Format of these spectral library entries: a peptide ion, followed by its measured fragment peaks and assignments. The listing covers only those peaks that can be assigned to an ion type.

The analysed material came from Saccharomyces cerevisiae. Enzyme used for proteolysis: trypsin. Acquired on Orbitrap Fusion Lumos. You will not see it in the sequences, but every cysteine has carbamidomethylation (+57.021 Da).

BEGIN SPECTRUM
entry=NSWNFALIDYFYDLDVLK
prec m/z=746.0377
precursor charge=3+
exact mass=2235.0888
Ion m/z	int	Ion
120.081	62	immonium F
130.086	11	y1-17
136.076	81	immonium Y
159.091	24	immonium W
474.292	16	y4
502.205	19	b4
587.374	23	y5
702.400	33	y6
720.308	20	b6
816.373	25	b7-17
833.395	21	b7
865.466	100	y7
1012.540	96	y8
1061.509	23	b9
1175.597	26	y9
1290.621	45	y10
END SPECTRUM
Probability: 99%

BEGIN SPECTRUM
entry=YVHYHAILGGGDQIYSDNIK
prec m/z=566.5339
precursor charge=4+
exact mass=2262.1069
Ion m/z	int	Ion
129.102	14	y1-18
136.076	36	immonium Y
147.113	16	y1
235.144	7	a2
287.098	8	int(GGGD)
374.239	7	y3
442.724	8	b7(2+)
480.173	9	int(YSDN)
489.267	8	y4
499.266	8	b8(2+)
556.289	8	b10(2+)
576.299	87	y5
584.799	12	b11(2+)
642.312	29	b12(2+)
739.363	100	y6
771.356	19	b6
852.447	13	y7
884.441	27	b7
997.526	18	b8
1283.618	7	b12
END SPECTRUM
Probability: 99%